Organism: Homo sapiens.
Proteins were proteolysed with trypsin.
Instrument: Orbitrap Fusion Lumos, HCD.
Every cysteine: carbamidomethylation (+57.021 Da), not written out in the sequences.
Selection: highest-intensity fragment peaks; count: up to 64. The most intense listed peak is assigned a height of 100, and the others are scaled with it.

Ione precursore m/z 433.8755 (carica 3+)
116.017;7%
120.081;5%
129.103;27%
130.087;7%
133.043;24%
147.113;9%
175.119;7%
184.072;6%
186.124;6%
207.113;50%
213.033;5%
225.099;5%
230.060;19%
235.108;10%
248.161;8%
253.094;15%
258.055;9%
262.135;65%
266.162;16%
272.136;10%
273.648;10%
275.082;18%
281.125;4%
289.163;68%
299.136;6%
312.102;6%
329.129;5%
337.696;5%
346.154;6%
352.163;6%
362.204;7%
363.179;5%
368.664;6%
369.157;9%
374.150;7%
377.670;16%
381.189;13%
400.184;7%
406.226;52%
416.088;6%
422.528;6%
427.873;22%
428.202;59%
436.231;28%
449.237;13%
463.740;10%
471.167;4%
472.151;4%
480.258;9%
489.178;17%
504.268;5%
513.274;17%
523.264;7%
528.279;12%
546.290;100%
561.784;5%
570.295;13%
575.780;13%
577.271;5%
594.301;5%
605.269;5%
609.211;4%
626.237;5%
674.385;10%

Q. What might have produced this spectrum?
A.
1) CNVDHKPSNTK - 0.99

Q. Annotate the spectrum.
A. y1 = 147.113 | y2 = 248.161 | y3 = 362.204 | y4 = 449.237 | y5 = 546.290 | y5++ = 273.648 | y6 = 674.385 | y6++ = 337.696 | y7++ = 406.226 | y8++ = 463.740 | y9++ = 513.274 | y10++ = 570.295 | b2 = 275.082 | b3 = 374.150 | b4 = 489.178 | b5 = 626.237 | b6++ = 377.670 | y1-H2O = 129.103 | y1-NH3 = 130.087 | y5-H2O = 528.279 | y9-H2O++ = 504.268 | y10-NH3++ = 561.784 | b2-NH3 = 258.055 | b4-H2O = 471.167 | b4-NH3 = 472.151 | b5-NH3 = 609.211 | b6-H2O++ = 368.664 | b6-NH3++ = 369.157 | a1 = 133.043 | a3 = 346.154 | precursor-H2O+++ = 427.873 | precursor-NH3+++ = 428.202 | DH-CO internal = 225.099 | DH internal = 253.094 | HK internal = 266.162 | PSN-H2O internal = 281.125 | PSN internal = 299.136 | VDH internal = 352.163 | DHK internal = 381.189 | PSNT internal = 400.184 | VDHK internal = 480.258

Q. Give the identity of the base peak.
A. Peak at m/z 546.290, assigned y5: the last 5 residues (PSNTK), charge 1+.

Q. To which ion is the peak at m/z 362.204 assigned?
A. The ion y3 gives the peak at m/z 362.204; it corresponds to the last 3 residues (NTK), charge 1+.

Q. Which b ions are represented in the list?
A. b2, b3, b4, b5 and b6.

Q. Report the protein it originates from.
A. Immunoglobulin heavy constant gamma 2 (IGHG2, P01859), residues 83 to 93 (not unique: other genes encoding it, 1).